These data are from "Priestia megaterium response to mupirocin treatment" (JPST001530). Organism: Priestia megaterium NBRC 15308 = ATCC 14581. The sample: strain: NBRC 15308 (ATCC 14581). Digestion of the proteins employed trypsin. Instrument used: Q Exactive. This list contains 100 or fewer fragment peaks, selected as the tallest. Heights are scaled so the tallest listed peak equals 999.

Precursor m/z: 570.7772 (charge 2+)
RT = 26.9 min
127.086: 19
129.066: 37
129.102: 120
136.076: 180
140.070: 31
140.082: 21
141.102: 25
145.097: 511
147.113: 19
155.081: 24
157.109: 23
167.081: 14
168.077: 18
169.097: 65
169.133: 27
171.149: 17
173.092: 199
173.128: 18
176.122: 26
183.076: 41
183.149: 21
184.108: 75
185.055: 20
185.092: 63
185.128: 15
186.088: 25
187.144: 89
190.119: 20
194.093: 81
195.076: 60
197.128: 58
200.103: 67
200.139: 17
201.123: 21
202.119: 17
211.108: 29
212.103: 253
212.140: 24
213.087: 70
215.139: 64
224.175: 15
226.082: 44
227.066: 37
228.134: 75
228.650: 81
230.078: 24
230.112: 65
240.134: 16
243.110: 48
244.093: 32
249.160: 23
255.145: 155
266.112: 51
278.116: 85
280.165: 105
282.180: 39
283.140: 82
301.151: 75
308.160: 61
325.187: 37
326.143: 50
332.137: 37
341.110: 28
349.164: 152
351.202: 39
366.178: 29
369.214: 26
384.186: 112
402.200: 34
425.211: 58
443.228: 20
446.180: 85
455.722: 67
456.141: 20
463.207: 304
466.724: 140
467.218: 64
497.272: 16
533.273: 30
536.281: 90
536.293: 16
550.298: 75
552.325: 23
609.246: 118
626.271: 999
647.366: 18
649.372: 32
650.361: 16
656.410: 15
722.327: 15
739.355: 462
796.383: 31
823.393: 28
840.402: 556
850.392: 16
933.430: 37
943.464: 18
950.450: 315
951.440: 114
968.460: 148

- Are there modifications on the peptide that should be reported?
  No.

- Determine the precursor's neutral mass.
  Result 1139.540 Da; calc: (m/z − 1.00728) × 2.

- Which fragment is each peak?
  136.08 [Y immonium]; 145.10 [a2]; 155.08 [b2-H2O]; 157.11 [y1-H2O]; 173.09 [b2]; 186.09 [NA internal]; 187.14 [TI-CO internal]; 197.13 [TI-H2O internal]; 200.10 [AQ internal]; 202.12 [QT-CO internal]; 212.10 [QT-H2O internal]; 215.14 [TI internal]; 230.11 [QT internal]; 283.14 [b3-H2O]; 301.15 [b3]; 332.14 [y3-NH3]; 349.16 [y3]; 384.19 [b4-H2O]; 402.20 [b4]; 446.18 [y4-NH3]; 463.21 [y4]; 497.27 [b5-H2O]; 609.25 [y5-NH3]; 626.27 [y5]; 722.33 [y6-NH3]; 739.36 [y6]; 840.40 [y7]; 950.45 [y8-H2O]; 951.44 [y8-NH3]; 968.46 [y8]

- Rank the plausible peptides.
  TAQTIYNACR (prob. 0.99)